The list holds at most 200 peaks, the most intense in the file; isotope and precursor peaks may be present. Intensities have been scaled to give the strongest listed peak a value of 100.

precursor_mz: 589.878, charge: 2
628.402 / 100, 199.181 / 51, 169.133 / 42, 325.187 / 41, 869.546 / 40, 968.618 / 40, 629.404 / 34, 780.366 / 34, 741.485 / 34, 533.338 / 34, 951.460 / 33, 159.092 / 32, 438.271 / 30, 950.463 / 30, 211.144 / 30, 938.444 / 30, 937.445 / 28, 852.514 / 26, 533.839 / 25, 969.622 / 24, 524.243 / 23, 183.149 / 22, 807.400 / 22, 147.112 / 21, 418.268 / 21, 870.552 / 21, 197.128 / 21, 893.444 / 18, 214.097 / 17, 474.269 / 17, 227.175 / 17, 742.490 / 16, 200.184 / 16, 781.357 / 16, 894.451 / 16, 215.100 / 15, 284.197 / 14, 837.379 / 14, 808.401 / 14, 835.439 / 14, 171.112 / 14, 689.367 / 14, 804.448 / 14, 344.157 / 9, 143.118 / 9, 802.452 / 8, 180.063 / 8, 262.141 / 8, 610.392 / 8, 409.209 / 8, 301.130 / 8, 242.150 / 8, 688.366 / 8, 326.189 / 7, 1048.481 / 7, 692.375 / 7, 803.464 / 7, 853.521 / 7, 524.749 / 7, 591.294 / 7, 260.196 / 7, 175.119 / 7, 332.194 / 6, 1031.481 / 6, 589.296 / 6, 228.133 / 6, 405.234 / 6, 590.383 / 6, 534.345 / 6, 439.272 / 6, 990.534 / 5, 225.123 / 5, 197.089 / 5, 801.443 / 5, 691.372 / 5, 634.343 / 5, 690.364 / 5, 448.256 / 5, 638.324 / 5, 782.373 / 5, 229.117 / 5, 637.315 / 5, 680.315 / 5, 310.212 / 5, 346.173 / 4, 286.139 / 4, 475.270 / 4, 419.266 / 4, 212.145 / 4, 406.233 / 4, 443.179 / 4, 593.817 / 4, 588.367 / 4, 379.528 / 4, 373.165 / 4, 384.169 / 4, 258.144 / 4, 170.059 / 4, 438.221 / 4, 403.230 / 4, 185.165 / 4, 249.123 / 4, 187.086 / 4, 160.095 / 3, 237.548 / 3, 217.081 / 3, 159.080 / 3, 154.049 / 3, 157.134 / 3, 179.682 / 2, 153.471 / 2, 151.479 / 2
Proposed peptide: LPVQIPLGTLK
Confidence: 0.99
Not ruled out: none
Matched intensity: 41%; Bonds covered: 8 of 10; Source protein: 2-succinyl-5-enolpyruvyl-6-hydroxy-3-cyclohexene-1-carboxylate synthase (menD, Q6MHQ6); Position in protein: 179-189
Interpreted peaks: 147.112 [y1+], 260.196 [y2+], 418.268 [y4+], 628.402 [y6+], 741.485 [y7+], 869.546 [y8+], 968.618 [y9+], 533.338 [y10++], 211.144 [b2+], 310.212 [b3+], 438.271 [b4+], 610.392 [y6-H2O+], 852.514 [y8-NH3+], 183.149 [a2+], 325.187 [int PVQ], 212.145 [b2+ isotope], 326.189 [int PVQ isotope], 439.272 [b4+ isotope], 533.839 [y10++ isotope], 534.345 [y10++ 2nd isotope], 629.404 [y6+ isotope], 742.490 [y7+ isotope], 853.521 [y8-NH3+ isotope], 870.552 [y8+ isotope], 969.622 [y9+ isotope]

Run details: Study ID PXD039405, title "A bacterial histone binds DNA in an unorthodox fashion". enzyme=trypsin. The technique used to fragment the peptides was HCD.